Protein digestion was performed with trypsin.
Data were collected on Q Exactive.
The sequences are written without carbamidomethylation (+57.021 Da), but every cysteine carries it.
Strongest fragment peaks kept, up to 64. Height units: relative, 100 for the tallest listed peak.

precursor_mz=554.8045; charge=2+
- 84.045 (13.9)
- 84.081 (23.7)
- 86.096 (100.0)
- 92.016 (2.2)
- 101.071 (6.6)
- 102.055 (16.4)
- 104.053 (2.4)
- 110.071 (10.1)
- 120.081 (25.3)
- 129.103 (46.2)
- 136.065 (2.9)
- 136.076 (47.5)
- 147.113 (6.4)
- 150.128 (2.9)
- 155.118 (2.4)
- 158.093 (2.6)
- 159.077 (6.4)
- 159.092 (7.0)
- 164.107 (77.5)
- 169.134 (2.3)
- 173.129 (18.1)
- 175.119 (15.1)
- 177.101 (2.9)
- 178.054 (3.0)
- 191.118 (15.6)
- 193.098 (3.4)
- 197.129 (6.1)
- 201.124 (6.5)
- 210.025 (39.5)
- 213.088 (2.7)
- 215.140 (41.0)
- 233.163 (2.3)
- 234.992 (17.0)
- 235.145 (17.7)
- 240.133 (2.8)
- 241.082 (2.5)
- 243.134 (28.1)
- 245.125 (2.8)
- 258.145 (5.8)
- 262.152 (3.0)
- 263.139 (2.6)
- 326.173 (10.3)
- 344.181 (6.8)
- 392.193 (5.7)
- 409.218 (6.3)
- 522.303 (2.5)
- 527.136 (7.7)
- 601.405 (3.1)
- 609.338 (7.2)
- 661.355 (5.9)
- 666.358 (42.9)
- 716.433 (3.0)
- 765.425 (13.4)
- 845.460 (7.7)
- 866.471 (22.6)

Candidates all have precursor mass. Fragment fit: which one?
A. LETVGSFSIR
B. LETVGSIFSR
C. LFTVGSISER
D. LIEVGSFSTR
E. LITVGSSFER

(B)

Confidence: very strong, 99%
Peak annotations: immonium E-H2O (84.045), immonium L/I (86.096), immonium E (102.055), immonium F (120.081), y1-NH3 (158.093), internal-TV-CO (173.129), y1 (175.119), internal-TV (201.124), a2 (215.140), internal-TVG-H2O (240.133), b2 (243.134), y2-NH3 (245.125), internal-TVG (258.145), y2 (262.152), b3-H2O (326.173), b3 (344.181), y3-NH3 (392.193), y3 (409.218), y4 (522.303), y5 (609.338), y6 (666.358), y7 (765.425), y8 (866.471)